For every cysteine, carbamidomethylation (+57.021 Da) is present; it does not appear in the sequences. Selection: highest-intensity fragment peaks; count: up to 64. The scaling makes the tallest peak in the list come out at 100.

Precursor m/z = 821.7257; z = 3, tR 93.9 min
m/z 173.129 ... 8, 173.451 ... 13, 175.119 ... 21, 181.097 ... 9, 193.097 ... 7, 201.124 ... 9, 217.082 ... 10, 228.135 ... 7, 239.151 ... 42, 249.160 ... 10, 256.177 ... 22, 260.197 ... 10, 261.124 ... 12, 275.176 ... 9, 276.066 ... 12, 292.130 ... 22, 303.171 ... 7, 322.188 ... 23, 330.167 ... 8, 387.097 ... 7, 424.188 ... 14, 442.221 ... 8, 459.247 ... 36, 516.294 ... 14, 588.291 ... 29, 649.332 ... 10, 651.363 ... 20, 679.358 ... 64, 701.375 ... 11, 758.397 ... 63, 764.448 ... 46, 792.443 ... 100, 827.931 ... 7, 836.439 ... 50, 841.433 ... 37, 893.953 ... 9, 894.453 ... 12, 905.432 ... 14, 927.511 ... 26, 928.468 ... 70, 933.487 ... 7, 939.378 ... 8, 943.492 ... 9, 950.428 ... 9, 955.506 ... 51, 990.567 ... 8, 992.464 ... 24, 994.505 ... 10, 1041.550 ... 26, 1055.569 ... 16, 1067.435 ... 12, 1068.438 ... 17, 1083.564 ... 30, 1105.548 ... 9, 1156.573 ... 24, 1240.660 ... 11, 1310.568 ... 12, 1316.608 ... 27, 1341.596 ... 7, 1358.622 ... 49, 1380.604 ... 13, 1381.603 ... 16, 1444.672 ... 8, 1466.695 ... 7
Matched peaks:
mz,ion
792.443,b6
928.468,y8-CH4SO
679.358,b5
758.397,y6
955.506,b7
1358.622,b10
764.448,a6
239.151,b2-NH3
841.433,y7-CH4SO
459.247,y3
1083.564,b8
588.291,y4
1316.608,y11-CH4SO
1041.550,y9-CH4SO
927.511,a7
992.464,y8
1156.573,y10-CH4SO
322.188,y2
292.130,int YQ
256.177,b2
175.119,y1
651.363,a5
1055.569,a8
1381.603,y11+i
516.294,b4
905.432,y7
424.188,int PYY
1380.604,y11
276.066,int CD
261.124,int PY
701.375,y5
201.124,int LS
1105.548,y9
442.221,y3-NH3
173.129,int LS-CO
1444.672,y12-CH4SO
1341.596,b10-NH3
Match: VRPYYIYQCDLSM(ox)GLEHFR (prob. 0.99)
Modified residues: oxidation on M13
Mass error: +1.7 ppm
Intensity explained: 78%
From protein: L-lysine 2,3-aminomutase (kamA, Q8RHX4)
Residues: 286-304
Organism: Fusobacterium nucleatum
Observed mass: 2462.155 Da

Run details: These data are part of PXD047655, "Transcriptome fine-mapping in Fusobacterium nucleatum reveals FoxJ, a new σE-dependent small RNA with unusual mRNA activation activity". The material is from Fusobacterium nucleatum subsp. nucleatum ATCC 23726. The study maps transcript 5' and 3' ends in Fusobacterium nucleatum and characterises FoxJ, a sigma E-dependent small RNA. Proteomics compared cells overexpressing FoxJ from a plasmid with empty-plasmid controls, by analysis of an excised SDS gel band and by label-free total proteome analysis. Sample details: strain: ATCC 23726; material: cells; genome: NZ_CP028109.1. For digestion, trypsin was used. For these measurements the instrument was Orbitrap Fusion and fragmentation was done by HCD.